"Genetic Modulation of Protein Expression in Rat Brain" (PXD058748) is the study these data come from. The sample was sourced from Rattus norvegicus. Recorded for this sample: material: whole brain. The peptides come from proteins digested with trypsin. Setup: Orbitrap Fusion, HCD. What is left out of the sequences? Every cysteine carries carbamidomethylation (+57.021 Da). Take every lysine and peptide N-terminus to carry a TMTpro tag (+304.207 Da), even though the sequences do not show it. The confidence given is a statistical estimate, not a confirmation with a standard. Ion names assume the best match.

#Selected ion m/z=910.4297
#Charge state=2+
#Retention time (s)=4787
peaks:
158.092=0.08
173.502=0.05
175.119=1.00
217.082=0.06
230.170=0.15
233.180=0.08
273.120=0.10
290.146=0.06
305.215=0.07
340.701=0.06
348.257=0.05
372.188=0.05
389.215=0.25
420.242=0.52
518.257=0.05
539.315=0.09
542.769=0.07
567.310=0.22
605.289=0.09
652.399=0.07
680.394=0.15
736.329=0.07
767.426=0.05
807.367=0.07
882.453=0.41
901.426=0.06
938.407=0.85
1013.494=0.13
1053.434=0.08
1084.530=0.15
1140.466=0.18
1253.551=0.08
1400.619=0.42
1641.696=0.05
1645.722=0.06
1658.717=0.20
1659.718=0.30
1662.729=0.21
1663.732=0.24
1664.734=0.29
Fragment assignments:
158.09 y1-NH3
175.12 y1
217.08 internal SE
273.12 y2-NH3
290.15 y2
305.22 intact tag
372.19 y3-NH3
389.22 y3
420.24 b1
518.26 y4
539.32 a2
567.31 b2
605.29 y5
652.40 a3
680.39 b3
736.33 y6
767.43 b4
807.37 y7
882.45 b5
901.43 precursor-H2O++
938.41 y8
1013.49 b6
1053.43 y9
1084.53 b7
1140.47 y10
1253.55 y11
1400.62 y12
Match: DFLSDMAMSEVDR
Confidence: 0.99
PTMs: only the fixed ones
Elemental formula: C70[13C]7H123N17[15N]2O27S2
Calculated mass: 1818.8453 Da
Mass error: -0.2 ppm
Intensity explained: 75%
Bonds covered: 12 of 12
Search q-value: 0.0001
Protein's organism: Rattus norvegicus
Precursor neutral mass: 1818.845 Da